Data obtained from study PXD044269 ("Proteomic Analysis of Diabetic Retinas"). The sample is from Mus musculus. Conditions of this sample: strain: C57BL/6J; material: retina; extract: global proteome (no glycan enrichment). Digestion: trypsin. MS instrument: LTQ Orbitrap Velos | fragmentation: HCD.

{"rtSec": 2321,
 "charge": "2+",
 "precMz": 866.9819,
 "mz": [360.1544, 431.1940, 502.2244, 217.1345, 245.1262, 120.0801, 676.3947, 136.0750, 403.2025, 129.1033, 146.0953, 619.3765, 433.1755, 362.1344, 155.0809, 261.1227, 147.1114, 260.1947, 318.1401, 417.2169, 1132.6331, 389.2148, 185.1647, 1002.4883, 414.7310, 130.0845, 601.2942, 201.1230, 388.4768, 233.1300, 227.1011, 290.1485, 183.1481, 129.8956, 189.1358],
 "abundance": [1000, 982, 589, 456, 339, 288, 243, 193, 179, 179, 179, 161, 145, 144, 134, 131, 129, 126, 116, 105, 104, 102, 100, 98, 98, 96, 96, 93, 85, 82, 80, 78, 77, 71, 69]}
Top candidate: [+26.0157]-FADAAVLETLGPYVLK - fairly high, 90%
Mods: an acetaldehyde adduct on the N-terminus | Monoisotopic mass: 1731.9447 Da | Explained intensity: 74% | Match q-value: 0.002 | Protein: Retinol-binding protein 3 (Rbp3, P49194) | Position in protein: 445-460 | Species: Mus musculus | Precursor neutral mass: 1731.949 Da | Residues whose order the peaks leave open: F1-A2, L7-L10, P12-V14
Ions assigned: y1 = 147.1114, y2 = 260.1947, y5 = 619.3765, y6 = 676.3947, b2 = 245.1262, b3 = 360.1544, b4 = 431.1940, b5 = 502.2244, b6 = 601.2942, y1-NH3 = 130.0845, a1 = 146.0953, a2 = 217.1345, GP internal = 155.0809, PY internal = 261.1227, GPY internal = 318.1401, immonium F = 120.0801, immonium Y = 136.0750